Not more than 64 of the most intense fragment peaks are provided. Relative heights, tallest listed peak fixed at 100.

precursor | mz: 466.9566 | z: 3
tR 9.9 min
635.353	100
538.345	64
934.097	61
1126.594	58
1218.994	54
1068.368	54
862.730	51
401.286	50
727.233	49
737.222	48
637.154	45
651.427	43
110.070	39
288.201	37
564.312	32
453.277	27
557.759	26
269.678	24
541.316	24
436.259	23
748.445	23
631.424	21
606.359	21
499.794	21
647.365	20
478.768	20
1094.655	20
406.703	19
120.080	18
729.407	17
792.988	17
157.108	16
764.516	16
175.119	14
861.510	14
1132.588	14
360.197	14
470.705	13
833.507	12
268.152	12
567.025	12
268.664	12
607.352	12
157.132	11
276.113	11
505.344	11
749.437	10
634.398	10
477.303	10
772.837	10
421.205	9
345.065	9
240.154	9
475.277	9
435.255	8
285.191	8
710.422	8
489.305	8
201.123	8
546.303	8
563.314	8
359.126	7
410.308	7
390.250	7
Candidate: [+304.2071]-MQALLHIIR
Posterior probability: 0.99
Calculated monoisotopic mass: 1397.8502 Da | Precursor mass error: -1.6 ppm | Explained intensity: 38% | Cleavages seen: 8 of 8 | Organism: Homo sapiens | Residues whose order the peaks leave open: none
Annotation:
635.353	100 <b3+>
538.345	64 <y4+>
934.097	61 <none>
1126.594	58 <none>
1218.994	54 <none>
1068.368	54 <none>
862.730	51 <none>
401.286	50 <y3+>
727.233	49 <none>
737.222	48 <none>
637.154	45 <none>
651.427	43 <y5+>
110.070	39 <immonium H>
288.201	37 <y2+>
564.312	32 <b2+>
453.277	27 <none>
557.759	26 <none>
269.678	24 <y4++>
541.316	24 <none>
436.259	23 <b1+>
748.445	23 <b4+>
631.424	21 <none>
606.359	21 <none>
499.794	21 <b6++>
647.365	20 <none>
478.768	20 <none>
1094.655	20 <b7-NH3+>
406.703	19 <none>
120.080	18 <none>
729.407	17 <none>
792.988	17 <none>
157.108	16 <y1-H2O+>
764.516	16 <y6+>
175.119	14 <y1+>
861.510	14 <b5+>
1132.588	14 <none>
360.197	14 <none>
470.705	13 <none>
833.507	12 <none>
268.152	12 <none>
567.025	12 <none>
268.664	12 <none>
607.352	12 <a3+>
157.132	11 <none>
276.113	11 <none>
505.344	11 <none>
749.437	10 <none>
634.398	10 <y5-NH3+>
477.303	10 <none>
772.837	10 <none>
421.205	9 <none>
345.065	9 <none>
240.154	9 <none>
475.277	9 <none>
435.255	8 <none>
285.191	8 <none>
710.422	8 <none>
489.305	8 <none>
201.123	8 <none>
546.303	8 <b2-H2O+>
563.314	8 <none>
359.126	7 <none>
410.308	7 <none>
390.250	7 <none>

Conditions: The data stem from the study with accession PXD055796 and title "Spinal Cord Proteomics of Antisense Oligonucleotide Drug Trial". Material from Homo sapiens was analysed. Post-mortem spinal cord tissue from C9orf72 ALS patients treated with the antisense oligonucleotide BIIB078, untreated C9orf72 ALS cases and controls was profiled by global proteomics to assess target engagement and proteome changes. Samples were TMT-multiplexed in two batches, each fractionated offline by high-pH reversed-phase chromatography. Sample conditions: run type: fraction series; material: spinal cord tissue; extract: high-pH reversed-phase peptide fraction; fraction: 43. Proteolysis: trypsin. Mass spectrometer Orbitrap Astral, fragmentation HCD.